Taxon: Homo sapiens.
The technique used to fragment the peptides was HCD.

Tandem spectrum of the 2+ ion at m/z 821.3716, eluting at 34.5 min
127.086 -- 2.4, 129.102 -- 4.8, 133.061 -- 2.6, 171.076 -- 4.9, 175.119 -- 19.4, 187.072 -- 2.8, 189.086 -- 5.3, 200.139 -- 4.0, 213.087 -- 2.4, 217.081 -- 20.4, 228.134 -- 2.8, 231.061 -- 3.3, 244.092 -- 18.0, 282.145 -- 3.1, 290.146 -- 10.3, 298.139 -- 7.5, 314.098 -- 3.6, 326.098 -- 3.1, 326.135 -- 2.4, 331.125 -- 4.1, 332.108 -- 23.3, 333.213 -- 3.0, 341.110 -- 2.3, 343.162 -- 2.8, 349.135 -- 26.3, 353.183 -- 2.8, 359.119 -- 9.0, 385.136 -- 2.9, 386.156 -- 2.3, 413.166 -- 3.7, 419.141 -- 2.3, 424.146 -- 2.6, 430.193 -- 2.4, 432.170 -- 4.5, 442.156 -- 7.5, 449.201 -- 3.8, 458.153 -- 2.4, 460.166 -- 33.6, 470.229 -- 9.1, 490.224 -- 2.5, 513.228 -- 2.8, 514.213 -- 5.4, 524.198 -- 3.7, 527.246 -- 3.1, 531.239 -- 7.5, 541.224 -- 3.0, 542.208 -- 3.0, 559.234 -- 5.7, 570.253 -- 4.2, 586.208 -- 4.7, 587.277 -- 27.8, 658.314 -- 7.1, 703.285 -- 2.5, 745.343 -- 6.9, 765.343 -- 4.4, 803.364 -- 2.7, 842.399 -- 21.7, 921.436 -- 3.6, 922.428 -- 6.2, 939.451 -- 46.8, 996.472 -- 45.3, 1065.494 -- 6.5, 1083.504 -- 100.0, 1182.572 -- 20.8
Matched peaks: 175.12 y1, 189.09 a2, 200.14 QV-CO internal, 217.08 b2, 228.13 QV internal, 231.06 DD internal, 244.09 DQ internal, 282.15 PPS internal, 290.15 y2, 298.14 PAE internal, 314.10 b3-H2O, 332.11 b3, 343.16 DQV internal, 353.18 PPSA internal, 359.12 DDQ internal, 413.17 PAED internal, 430.19 DQVS internal, 432.17 a4, 442.16 b4-H2O, 460.17 b4, 470.23 y9^2, 490.22 y4, 531.24 a5, 541.22 b5-H2O, 542.21 b5-NH3, 559.23 b5, 570.25 y5-NH3, 587.28 y5, 658.31 y6, 703.29 b7, 745.34 y7, 842.40 y8, 921.44 y9-H2O, 922.43 y9-NH3, 939.45 y9, 996.47 y10, 1065.49 y11-H2O, 1083.50 y11, 1182.57 y12
Call: TDDQVSGPPSAPAEDR
Certainty: 99%
Theoretical neutral mass: 1640.7278 Da | Intensity explained: 83% | Bonds covered: 13 of 15 | Neutral mass: 1640.729 Da | Residues the ladder does not order: T1-D2, A13-E14